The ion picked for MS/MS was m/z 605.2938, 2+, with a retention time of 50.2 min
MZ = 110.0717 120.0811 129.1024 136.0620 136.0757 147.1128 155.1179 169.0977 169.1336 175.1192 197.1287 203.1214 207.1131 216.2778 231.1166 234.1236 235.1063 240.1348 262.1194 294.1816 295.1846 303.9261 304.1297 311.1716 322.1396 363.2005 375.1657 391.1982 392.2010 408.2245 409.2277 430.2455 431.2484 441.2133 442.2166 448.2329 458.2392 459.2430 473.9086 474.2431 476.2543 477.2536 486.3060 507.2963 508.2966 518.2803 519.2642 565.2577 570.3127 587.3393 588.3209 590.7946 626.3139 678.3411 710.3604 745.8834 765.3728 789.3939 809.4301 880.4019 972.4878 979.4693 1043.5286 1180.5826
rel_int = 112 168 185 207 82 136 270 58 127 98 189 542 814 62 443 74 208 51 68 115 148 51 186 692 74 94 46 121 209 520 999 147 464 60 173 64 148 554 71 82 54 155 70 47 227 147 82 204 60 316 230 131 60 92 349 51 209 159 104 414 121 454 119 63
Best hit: VMVDSISDTSR
Probability: 99%
Calculated mass: 1208.5707 Da
Share of listed intensity explained: 20%
Observed mass: 1208.573 Da
Stretches of unproven order: V1-M2, S7-D8, T9-S10
Peak identities: {"175.1192": "y1", "203.1214": "a2", "231.1166": "b2", "363.2005": "y3", "565.2577": "y5", "678.3411": "y6", "765.3728": "y7", "880.4019": "y8", "979.4693": "y9"}
Likely co-fragmented peptide: SFSAPAAHAYGHETPLR, 3+, precursor 604.63. Ions: b2 235.1063, b3 322.1396, y4 486.3060, y7 809.4301, y8 972.4878, y9 1043.5286, y10 1180.5826

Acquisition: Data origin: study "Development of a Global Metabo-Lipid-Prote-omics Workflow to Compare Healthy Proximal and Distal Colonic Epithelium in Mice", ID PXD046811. The biological material was derived from Mus musculus. Sample conditions: genotype: wild type; health: healthy. Protein cleavage by trypsin. Mass spectrometer: Q Exactive HF-X. Fragmentation method: HCD.